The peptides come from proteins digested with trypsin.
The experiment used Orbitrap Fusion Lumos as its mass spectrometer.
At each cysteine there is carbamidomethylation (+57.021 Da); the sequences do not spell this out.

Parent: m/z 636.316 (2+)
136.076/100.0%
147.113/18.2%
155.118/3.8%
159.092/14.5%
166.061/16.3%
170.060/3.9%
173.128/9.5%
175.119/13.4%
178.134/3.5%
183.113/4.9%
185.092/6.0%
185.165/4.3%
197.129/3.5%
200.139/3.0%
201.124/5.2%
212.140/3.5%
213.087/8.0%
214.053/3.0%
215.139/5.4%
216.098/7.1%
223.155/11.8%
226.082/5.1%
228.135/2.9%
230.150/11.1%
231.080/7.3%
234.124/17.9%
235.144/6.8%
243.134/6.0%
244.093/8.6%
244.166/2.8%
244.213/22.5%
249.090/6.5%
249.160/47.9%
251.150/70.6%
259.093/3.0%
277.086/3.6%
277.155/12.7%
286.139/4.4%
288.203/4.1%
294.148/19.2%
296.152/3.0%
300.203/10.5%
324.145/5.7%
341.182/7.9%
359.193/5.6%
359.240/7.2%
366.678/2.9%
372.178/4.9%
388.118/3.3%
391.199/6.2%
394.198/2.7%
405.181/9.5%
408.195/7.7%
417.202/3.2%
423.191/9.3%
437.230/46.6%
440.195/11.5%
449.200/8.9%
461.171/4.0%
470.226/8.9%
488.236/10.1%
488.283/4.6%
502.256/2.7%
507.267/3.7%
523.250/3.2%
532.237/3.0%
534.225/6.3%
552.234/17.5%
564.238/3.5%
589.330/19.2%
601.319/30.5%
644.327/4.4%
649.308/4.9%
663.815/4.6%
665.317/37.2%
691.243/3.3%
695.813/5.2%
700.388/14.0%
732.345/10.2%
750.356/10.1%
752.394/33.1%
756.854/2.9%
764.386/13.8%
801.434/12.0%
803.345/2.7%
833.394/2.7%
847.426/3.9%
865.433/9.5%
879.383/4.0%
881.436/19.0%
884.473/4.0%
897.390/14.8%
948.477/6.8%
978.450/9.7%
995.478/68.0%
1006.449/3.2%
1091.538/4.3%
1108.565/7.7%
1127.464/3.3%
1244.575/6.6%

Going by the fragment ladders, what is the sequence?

Precursor m/z 636.316 at 2+ works out to 1270.617 Da neutral mass.

Start at 19.018 (water plus a proton) and follow the y series from the C-terminus:
y1 175.119: +156.101 = R
y2 288.203: +113.084 = L/I
y3 359.240: +71.037 = A
y4 488.283: +129.043 = E
y5 589.330: +101.047 = T
y6 752.394: +163.064 = Y
y7 881.436: +129.042 = E
y8 995.478: +114.042 = N
y9 1108.565: +113.087 = L/I
Between the last y ion and the whole peptide (MH+): 163.06 = Y

b series | from N-terminus | start H+ (1.007):
b2 277.155: +276.148 = a mass that would fit L/I + Y
b3 391.199: +114.044 = N

YLNEYTEALR matches; calculated mass 1270.619 Da. The steps do not tell L from I, so the letters chosen there are not shown by the ladders.

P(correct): 0.99
Fragment assignments:
ion	m/z
immonium Y	136.076
y1	175.119
a2	249.160
b2	277.155
y2	288.203
y3	359.240
b3	391.199
y4	488.283
y5	589.330
y6	752.394
y7	881.436
y8-NH3	978.450
y8	995.478
y9-NH3	1091.538
y9	1108.565